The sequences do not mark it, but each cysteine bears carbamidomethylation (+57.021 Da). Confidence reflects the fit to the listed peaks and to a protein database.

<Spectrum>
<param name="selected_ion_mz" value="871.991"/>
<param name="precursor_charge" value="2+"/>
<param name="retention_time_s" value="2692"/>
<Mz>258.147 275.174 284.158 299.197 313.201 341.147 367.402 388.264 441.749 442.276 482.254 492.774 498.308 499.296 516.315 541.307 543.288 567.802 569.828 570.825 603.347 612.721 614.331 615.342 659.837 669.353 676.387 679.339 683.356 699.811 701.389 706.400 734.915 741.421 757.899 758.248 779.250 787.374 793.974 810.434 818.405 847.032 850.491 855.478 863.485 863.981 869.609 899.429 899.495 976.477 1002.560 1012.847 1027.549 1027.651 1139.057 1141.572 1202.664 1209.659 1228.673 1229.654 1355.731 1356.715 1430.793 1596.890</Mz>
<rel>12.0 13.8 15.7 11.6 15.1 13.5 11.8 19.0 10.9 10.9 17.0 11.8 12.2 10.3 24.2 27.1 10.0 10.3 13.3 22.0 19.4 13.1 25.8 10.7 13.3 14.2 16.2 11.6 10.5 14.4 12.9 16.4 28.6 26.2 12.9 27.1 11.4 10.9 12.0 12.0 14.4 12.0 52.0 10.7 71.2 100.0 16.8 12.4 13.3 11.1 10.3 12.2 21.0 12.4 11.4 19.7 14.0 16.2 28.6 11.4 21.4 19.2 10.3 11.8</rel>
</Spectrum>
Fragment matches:
275.17  y2 +QK
516.32  y4 +QL
603.35  y5 +S
1002.56  y9
1202.66  y11 +SL
1430.79  y13 +ID
313.20  b2 +(+43.01)-IR
541.31  b4 +ID
741.42  b6 +SL
899.50  b8 +SA
1027.55  b9 +Q
570.83  b10(2+) +L
614.33  b11(2+) +S
1355.73  b12 +Q
734.92  b13(2+) +L
1596.89  b14 +Q
258.15  y2-NH3
498.31  y4-H2O
499.30  y4-NH3
492.77  y9-H2O(2+)
810.43  b7-H2O
1209.66  b11-H2O
669.35  b12-H2O(2+)
863.49  p-NH3(2+)
863.98  p-NH3(2+) isotope
ID: (+43.01)-IRIDSLSAQLSQLQK (likely)

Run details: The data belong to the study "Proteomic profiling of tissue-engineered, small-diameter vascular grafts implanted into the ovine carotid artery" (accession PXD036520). The sample is from Ovis aries. Enzyme used for proteolysis: trypsin. Spectra from timsTOF Pro.